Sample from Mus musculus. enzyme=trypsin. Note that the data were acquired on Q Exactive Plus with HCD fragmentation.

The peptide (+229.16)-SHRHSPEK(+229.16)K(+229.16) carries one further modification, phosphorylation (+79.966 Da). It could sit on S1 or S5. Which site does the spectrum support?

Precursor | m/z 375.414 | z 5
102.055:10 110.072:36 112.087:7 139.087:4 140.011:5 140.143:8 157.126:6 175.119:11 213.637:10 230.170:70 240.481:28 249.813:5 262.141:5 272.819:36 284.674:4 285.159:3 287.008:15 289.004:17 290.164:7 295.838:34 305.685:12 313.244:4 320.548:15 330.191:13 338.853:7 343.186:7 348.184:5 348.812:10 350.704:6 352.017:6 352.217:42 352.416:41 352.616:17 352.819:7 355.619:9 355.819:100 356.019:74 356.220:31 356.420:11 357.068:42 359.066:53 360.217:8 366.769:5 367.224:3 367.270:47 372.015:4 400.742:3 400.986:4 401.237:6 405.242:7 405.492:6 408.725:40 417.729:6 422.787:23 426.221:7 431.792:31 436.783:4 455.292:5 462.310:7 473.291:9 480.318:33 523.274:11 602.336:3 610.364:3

When tested against b4^3 at 249.813, b3^2 at 305.685 and b3 at 610.364, the placement at S5 holds and the placement at S1 does not. The modification is assigned to S5: (+229.16)-SHRHS(+79.97)PEK(+229.16)K(+229.16).

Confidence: strong
Matched peaks:
- E immonium, 102.06
- H immonium, 110.07
- R-NH3 immonium, 112.09
- tag ion, 230.17
- b4^3, 249.81
- b3^2, 305.69
- y4^3, 320.55
- precursor-H3PO4^5, 355.82
- precursor-H3PO4^5 iso1, 356.02
- precursor-H3PO4^5 iso2, 356.22
- precursor-H3PO4^5 iso3, 356.42
- y2^2, 367.27
- b5-H3PO4^2, 408.73
- y3-H2O^2, 422.79
- y3^2, 431.79
- y4^2, 480.32
- b3, 610.36